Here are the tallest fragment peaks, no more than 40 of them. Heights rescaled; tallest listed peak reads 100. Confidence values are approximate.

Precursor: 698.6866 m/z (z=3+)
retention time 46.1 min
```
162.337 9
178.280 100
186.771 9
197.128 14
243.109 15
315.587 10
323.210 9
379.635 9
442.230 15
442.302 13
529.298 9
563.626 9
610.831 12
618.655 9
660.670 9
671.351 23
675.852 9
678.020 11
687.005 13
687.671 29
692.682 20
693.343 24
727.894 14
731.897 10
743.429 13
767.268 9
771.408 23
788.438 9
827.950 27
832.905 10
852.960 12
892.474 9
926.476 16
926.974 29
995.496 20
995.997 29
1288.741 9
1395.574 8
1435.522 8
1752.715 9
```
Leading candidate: NQM(ox)ELLEYGKEPAVEISK
Certainty: strong, 90%
Close rivals: none close
Elemental formula: C91H148N22O32S; Mass error: +1.4 ppm; Backbone bonds with an ion: 8 of 17; Order not fixed by the main ion series: L6-E7, G9-E11, P12-K18
Explained peaks:
m/z 743.429: y7
m/z 529.298: y10 2+
m/z 610.831: y11 2+
m/z 731.897: y13 2+
m/z 788.438: y14 2+
m/z 852.960: y15 2+
m/z 926.476: y16 2+
m/z 660.670: y17 3+
m/z 243.109: b2
m/z 692.682: p-H2O 3+
m/z 926.974: y16 2+ M+1

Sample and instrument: The sample is from Bacillus subtilis subsp. subtilis str. 168. Sample conditions: strain: 168; material: cells, soluble proteome; treatment: in-cell crosslinking with DSSO; extract: crosslinked peptides enriched by cation exchange and size exclusion chromatography. Digestion was done with trypsin. Data acquired on Orbitrap Fusion Lumos.